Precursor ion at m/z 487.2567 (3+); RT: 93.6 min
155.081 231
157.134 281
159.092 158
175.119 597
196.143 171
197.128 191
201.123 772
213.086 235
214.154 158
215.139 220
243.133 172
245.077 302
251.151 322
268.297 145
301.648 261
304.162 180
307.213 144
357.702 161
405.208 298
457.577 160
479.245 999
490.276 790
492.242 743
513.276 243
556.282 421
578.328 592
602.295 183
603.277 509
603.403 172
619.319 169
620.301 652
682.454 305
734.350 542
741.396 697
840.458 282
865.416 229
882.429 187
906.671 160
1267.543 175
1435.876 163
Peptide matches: {"DLIHVYVQSTER": "almost certain, 99%"}
Error: +1.1 ppm
Share of listed intensity explained: 49%
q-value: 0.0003
Organism: Aquifex aeolicus
Neutral mass: 1458.748 Da
Order not shown by the fragments: D1-V5
Annotated peaks: y1 = 175.119, a2 = 201.123, internal IH = 251.151, y5-H2O++ = 301.648, y2 = 304.162, y3 = 405.208, y4 = 492.242, b5 = 578.328, y5-H2O = 602.295, y5-NH3 = 603.277, y5 = 620.301, b6 = 741.396, b7 = 840.458, y7-NH3 = 865.416, y7 = 882.429

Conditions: The origin of the sample is Aquifex aeolicus. Sample conditions: strain: VF5; material: cells; medium: SME mineral medium with H2/CO2 and thiosulfate; time: late exponential phase; extract: soluble fraction. Protein cleavage by trypsin. Precursors were fragmented using HCD; instrument: Q Exactive.